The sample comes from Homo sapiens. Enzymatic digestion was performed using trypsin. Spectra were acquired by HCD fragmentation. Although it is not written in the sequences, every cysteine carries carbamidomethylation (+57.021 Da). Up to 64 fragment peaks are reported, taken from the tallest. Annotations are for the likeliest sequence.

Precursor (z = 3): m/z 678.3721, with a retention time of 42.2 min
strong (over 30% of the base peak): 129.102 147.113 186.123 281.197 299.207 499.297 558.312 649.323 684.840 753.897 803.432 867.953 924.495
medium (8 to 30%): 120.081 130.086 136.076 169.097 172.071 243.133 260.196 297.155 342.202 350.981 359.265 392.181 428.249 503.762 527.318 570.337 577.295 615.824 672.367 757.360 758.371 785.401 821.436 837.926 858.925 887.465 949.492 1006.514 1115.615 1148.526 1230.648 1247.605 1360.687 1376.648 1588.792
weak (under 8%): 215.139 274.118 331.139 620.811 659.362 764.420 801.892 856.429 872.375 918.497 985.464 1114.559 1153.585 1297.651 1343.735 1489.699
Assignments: 129.10 [y1-H2O], 130.09 [y1-NH3], 136.08 [imm(Y)], 147.11 [y1], 169.10 [b2-NH3], 172.07 [internal GN], 186.12 [b2], 215.14 [internal IE-CO], 243.13 [internal IE], 260.20 [y2], 281.20 [b3-H2O], 299.21 [b3], 342.20 [internal IEV], 359.27 [y3], 392.18 [internal EVY], 428.25 [b4], 527.32 [b5], 558.31 [y11++], 615.82 [y12++], 659.36 [y18+++], 672.37 [y13++], 753.90 [y14++], 803.43 [y15++], 837.93 [b16++], 867.95 [y16++], 887.47 [b17++], 918.50 [b8], 924.50 [y17++], 1115.62 [y11], 1230.65 [y12], 1343.74 [y13]
Plausible peptides:
* GKIEVYLDGGVRTGNDVLK: confident, 99%
Molecular formula: C89H149N25O29
Precursor error: -0.4 ppm
Bond coverage: 11 of 18
Protein match: 2-Hydroxyacid oxidase 2 (HAO2, Q9NYQ3)
Location: 270-288
Species: Homo sapiens
Residues the ladder does not order: G9-D16